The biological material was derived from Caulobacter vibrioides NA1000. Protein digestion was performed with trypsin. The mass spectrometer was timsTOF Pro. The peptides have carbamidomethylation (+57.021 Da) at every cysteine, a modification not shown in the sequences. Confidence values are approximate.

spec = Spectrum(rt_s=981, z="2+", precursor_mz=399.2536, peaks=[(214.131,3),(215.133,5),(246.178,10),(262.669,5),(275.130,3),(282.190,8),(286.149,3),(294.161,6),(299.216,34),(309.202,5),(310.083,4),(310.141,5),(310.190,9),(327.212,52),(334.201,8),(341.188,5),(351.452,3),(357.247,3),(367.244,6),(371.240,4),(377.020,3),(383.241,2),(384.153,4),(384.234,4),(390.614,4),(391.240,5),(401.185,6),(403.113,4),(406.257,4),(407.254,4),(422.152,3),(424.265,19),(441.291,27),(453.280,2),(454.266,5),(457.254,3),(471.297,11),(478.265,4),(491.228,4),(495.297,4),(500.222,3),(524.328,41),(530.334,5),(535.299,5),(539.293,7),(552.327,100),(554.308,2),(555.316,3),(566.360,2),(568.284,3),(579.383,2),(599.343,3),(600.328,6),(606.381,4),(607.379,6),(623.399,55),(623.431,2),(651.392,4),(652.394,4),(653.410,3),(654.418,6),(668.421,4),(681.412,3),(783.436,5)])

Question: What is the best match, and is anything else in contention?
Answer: GRLPQVK
Posterior probability: 0.90

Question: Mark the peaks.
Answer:
mz,ion
246.178,y2
471.297,y4
214.131,b2
327.212,b3
424.265,b4
552.327,b5
651.392,b6
453.280,y4-18
454.266,y4-17
309.202,b3-18
310.190,b3-17
406.257,b4-18
535.299,b5-17
299.216,a3
524.328,a5
623.399,a6
367.244,internal RLP

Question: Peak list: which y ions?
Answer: y2 and y4.

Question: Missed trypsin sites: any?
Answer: 1 altogether: after R2.

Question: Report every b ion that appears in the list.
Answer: b2, b3, b4, b5 and b6.